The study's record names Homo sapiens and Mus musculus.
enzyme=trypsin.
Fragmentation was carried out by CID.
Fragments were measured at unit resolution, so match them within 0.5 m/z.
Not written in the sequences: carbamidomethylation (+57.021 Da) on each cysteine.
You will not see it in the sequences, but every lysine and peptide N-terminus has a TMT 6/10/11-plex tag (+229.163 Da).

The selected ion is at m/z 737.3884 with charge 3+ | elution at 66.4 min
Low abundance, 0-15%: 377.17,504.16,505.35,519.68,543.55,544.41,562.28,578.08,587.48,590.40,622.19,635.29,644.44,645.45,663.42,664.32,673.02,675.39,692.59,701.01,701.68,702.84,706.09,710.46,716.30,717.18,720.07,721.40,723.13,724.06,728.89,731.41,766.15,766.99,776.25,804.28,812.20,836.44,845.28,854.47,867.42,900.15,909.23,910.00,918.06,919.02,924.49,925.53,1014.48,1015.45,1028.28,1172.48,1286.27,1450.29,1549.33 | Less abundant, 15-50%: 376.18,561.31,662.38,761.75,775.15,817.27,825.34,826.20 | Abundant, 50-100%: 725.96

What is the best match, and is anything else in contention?
YASATSGFGTNYVTGQK (confidence 99%)

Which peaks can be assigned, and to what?
  376.18 y1
  377.17 y1 iso1
  504.16 y2
  505.35 y2 iso1
  561.31 y3
  562.28 y3 iso1
  622.19 b4
  662.38 y4
  663.42 y4 iso1
  716.30 b12-18^2
  766.15 b13-18^2
  775.15 b13^2
  825.34 b14^2
  845.28 b15-18^2 or b15-17^2
  867.42 b7
  918.06 b16^2
  924.49 y6
  1014.48 b8
  1015.45 b8 iso1
  1172.48 b10

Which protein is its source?
3-keto-steroid reductase/17-beta-hydroxysteroid dehydrogenase 7 (Hsd17b7, O88736, Mus musculus), residues 285 to 301.